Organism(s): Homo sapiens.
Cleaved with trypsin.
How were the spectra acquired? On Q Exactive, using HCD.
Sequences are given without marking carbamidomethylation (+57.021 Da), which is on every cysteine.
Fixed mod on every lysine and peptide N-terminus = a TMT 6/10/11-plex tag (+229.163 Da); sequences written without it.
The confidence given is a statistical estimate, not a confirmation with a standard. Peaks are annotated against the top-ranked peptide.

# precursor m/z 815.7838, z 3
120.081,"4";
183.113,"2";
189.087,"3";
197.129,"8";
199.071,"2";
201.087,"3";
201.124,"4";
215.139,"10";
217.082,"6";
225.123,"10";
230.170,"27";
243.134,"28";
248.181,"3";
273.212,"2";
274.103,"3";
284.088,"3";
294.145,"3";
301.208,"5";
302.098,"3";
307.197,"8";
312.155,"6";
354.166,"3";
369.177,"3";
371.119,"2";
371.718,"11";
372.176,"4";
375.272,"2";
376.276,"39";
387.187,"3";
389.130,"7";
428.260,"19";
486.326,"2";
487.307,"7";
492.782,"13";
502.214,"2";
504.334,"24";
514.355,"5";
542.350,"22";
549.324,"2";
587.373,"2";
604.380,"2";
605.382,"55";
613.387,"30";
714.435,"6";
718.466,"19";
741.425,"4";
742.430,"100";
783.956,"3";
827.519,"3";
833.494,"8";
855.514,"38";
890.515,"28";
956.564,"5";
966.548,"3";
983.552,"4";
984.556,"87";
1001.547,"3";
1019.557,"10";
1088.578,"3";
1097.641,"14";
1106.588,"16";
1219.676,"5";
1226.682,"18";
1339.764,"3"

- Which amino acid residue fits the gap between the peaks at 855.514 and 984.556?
  That is a gap of 129.042, so it matches glutamate (E) (residue mass 129.043).

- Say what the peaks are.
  [(376.276, "y1"), (504.334, "y2"), (605.382, "y3"), (718.466, "y4"), (833.494, "y5"), (890.515, "y6"), (1019.557, "y7"), (1106.588, "y8"), (1219.676, "y9"), (301.208, "b1"), (542.350, "b3"), (613.387, "b4"), (742.430, "b5"), (855.514, "b6"), (984.556, "b7"), (1097.641, "b8"), (1226.682, "b9"), (1339.764, "b10"), (486.326, "y2-18"), (487.307, "y2-17"), (587.373, "y3-18"), (1001.547, "y7-18"), (1088.578, "y8-18"), (966.548, "b7-18"), (273.212, "a1"), (514.355, "a3"), (714.435, "a5"), (827.519, "a6"), (956.564, "a7"), (183.113, "int. LS-18"), (189.087, "int. SE-28"), (197.129, "int. IT-18"), (199.071, "int. SE-18"), (201.087, "int. AE"), (201.124, "int. LS"), (215.139, "int. IT"), (217.082, "int. SE"), (225.123, "int. EL-18"), (243.134, "int. EL"), (274.103, "int. SEG"), (284.088, "int. EGD-18"), (302.098, "int. EGD"), (354.166, "int. ELE-18"), (372.176, "int. ELE"), (387.187, "int. LSEG"), (389.130, "int. SEGD"), (230.170, "tag ion")]

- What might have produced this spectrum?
  AQLAELELELSEGDITQK
Estimated probability: 99%

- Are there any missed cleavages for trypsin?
  The peptide contains none.

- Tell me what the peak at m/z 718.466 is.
  What appears at m/z 718.466 is y4, namely the last 4 residues (ITQK), charge 1+.